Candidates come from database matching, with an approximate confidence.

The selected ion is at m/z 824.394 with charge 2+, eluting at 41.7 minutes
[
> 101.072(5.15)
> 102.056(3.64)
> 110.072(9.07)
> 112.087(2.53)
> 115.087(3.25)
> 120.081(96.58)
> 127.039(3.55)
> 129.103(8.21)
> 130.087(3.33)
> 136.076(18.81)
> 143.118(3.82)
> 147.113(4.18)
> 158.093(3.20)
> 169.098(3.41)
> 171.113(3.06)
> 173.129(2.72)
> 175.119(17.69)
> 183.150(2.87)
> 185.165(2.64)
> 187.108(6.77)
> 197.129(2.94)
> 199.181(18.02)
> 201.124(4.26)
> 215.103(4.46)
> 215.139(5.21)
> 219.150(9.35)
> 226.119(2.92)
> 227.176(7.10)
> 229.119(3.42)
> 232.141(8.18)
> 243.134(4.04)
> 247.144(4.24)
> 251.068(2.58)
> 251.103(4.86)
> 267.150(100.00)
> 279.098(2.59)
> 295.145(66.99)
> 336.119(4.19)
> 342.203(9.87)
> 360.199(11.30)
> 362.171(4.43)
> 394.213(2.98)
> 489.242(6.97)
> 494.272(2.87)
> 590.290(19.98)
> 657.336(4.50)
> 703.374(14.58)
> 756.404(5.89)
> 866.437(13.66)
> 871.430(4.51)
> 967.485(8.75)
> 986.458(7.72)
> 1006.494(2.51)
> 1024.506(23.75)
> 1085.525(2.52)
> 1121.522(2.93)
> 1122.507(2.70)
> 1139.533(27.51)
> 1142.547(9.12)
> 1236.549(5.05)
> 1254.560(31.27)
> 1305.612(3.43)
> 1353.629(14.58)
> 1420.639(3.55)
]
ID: FFVDN[Deamidated]GTYLTEQGR (99%)
Formula: C74H106N18O25 | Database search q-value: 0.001 | Observed mass: 1646.773 Da
Peak annotations:
ion	m/z
y(1)	175.119
y(2)	232.141
y(3)	360.199
y(4)	489.242
y(5)	590.290
y(6)	703.374
y(7)	866.437
y(8)	967.485
y(9)	1024.506
y(10)	1139.533
y(11)	1254.560
y(12)	1353.629
b(2)	295.145
b(3)	394.213
y(1)-NH3	158.093
y(9)-H2O	1006.494
y(10)-H2O	1121.522
y(10)-NH3	1122.507
y(11)-H2O	1236.549
a(2)	267.150
int VD-CO	187.108
int LT-H2O	197.129
int VD	215.103
int LT	215.139
int FV-CO	219.150
int FV	247.144
int FVD	362.171
imm(Q)	101.072
imm(E)	102.056
imm(R-NH3)	112.087
imm(F)	120.081
imm(Y)	136.076

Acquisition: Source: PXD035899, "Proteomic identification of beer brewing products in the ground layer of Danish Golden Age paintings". Palaeoproteomic analysis of the ground layer of canvas paintings from the Danish Golden Age, to identify the protein-based materials used. Samples from ten paintings were digested and measured by LC-MS/MS alongside laboratory blanks, and the data were also processed with a metabolomics workflow. Canvas samples extracted in GuHCl/TCEP/CAA/Tris at 80°C, LysC then trypsin digestion, C18 stage-tip cleanup; nanoLC C18 77 min gradient, DDA on Q Exactive HF (pilot top12, main top10) or Q Exactive HF-X. Sample conditions: material: painting ground layer (canvas). Proteolysis: trypsin. Instrument and fragmentation method: Q Exactive HF, HCD.